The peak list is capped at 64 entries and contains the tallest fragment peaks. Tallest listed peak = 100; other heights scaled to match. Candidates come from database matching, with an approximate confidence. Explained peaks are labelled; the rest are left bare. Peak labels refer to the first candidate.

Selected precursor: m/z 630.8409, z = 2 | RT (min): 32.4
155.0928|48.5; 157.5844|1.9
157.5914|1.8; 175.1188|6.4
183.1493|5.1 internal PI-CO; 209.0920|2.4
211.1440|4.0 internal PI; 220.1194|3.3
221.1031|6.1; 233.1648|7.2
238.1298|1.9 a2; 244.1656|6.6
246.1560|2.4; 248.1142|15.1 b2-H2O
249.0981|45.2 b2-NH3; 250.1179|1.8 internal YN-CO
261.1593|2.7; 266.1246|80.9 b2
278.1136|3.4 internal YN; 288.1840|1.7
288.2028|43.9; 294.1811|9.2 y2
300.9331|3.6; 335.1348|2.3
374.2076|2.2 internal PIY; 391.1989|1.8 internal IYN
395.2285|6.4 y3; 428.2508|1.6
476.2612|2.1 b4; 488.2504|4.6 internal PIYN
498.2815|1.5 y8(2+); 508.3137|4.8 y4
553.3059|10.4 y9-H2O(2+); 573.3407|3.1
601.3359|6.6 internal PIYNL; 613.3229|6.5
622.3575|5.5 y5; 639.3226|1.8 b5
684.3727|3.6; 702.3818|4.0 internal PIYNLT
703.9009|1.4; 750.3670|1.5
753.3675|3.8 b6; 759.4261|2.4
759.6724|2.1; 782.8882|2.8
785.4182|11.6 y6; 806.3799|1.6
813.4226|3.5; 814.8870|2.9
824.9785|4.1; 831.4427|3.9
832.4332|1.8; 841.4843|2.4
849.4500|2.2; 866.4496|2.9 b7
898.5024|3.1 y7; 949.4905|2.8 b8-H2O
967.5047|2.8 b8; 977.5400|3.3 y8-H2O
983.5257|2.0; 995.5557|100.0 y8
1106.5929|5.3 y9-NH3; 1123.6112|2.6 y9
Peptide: HQPIYNLTFK (prob. 99%)
Formula: C60H89N15O15 | Calculated mass: 1259.6663 Da | Intensity explained: 65% | Backbone bonds with an ion: 8 of 9 | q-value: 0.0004 | Order not fixed by the main ion series: F9-K10

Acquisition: Sample details: organism: Botrytis cinerea; strain: B05.10; material: mycelium; genotype: wild type; medium: YEPD; extract: anti-lactyllysine enriched tryptic peptides. Protease used: trypsin. MS/MS on Q Exactive HF, fragmentation by HCD.